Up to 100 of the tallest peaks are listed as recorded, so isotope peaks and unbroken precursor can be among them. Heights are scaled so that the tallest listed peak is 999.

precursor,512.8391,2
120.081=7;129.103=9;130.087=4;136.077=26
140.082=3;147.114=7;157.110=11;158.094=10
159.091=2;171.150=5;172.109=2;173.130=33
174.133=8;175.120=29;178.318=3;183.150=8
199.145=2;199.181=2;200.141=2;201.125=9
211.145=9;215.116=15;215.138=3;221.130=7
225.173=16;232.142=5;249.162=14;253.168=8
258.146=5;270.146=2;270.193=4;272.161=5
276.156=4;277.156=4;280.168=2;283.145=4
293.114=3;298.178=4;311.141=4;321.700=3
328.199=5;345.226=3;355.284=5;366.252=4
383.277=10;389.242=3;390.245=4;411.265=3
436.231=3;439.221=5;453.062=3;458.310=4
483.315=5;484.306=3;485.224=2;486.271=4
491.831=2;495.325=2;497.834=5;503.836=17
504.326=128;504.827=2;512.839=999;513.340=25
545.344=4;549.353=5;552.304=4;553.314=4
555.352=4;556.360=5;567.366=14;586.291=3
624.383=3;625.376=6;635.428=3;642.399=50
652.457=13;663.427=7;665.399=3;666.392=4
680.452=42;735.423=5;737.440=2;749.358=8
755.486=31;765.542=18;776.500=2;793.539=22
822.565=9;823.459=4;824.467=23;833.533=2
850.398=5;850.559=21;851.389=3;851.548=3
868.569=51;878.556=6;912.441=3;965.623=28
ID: RLLPSLIGR 0.99
Elemental formula: C46H85N15O11; Mass error: +8.1 ppm; Intensity explained: 85%; Backbone bonds with an ion: 8 of 8; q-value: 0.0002; Source protein: Ribosomal L1 domain-containing protein 1 (RSL1D1, O76021); Location: 163-171; Taxon: Homo sapiens; Measured neutral mass: 1023.664 Da; Stretches of unproven order: none
Fragment matches:
512.839 → prec++
504.326 → prec-NH3++
868.569 → y8
642.399 → y6
680.452 → b6
173.130 → internal SL-CO
755.486 → y7
175.120 → y1
513.340 → prec++ iso1
793.539 → b7
850.559 → b8
765.542 → a7
503.836 → prec-H2O++
215.116 → y2-NH3
567.366 → b5
652.457 → a6
157.110 → y1-H2O
383.277 → b3
158.094 → y1-NH3
211.145 → internal LP
822.565 → a8
201.125 → internal SL
253.168 → b2-NH3
174.133 → internal SL-CO iso1
183.150 → internal LP-CO
663.427 → b6-NH3
625.376 → y6-NH3
328.199 → y3-NH3
549.353 → b5-H2O
232.142 → y2
355.284 → a3
298.178 → internal LPS
366.252 → b3-NH3
458.310 → y4
270.193 → b2
545.344 → y5
851.548 → y8-NH3
321.700 → y6++
624.383 → y6-H2O
345.226 → y3
411.265 → internal LLPS
833.533 → b8-NH3
776.500 → b7-NH3
504.827 → prec-NH3++ iso1
280.168 → internal LPS-H2O

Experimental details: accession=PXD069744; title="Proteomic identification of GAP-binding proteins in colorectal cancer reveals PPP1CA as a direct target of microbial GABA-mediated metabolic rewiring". Taxonomy: Homo sapiens. Sample conditions: strain: RKO; material: cell lysate; health: colorectal cancer; treatment: glyceraldehyde 3-phosphate. Proteins were digested with trypsin. For these measurements the instrument was Orbitrap Fusion Lumos and fragmentation was done by HCD.